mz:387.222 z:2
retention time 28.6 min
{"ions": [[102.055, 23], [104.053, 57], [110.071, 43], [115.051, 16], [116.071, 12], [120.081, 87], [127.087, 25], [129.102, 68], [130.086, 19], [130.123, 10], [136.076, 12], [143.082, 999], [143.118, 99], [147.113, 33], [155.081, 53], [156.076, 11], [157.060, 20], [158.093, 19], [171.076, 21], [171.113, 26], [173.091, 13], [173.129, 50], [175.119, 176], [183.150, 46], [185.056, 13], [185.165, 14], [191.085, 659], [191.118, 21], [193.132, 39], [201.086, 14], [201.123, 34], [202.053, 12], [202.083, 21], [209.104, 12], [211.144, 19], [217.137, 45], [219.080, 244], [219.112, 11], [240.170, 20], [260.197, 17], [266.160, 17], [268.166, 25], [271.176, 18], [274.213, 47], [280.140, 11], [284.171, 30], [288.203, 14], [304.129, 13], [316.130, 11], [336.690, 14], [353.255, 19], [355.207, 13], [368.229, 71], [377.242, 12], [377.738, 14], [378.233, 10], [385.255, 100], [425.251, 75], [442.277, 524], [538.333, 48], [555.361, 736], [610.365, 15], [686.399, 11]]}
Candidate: SMLGPIR [very strong]
Modifications: none; Formula: C33H60N10O9S; Monoisotopic mass: 772.4265 Da; Bond coverage: 6 of 6; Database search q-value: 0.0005; Order taken from the database: none
Fragment annotation:
555.361 → y5
191.085 → a2
442.277 → y4
219.080 → b2
175.119 → y1
385.255 → y3
143.118 → int LG-CO
425.251 → y4-NH3
368.229 → y3-NH3
104.053 → immonium M
155.081 → int GP
538.333 → y5-NH3
183.150 → int PI-CO
171.113 → int LG
268.166 → int LGP
127.087 → int GP-CO
158.093 → y1-NH3
211.144 → int PI
271.176 → y2-NH3
288.203 → y2
686.399 → y6

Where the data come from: Enzymatic digestion was performed using trypsin. MS/MS on Q Exactive HF, fragmentation by HCD.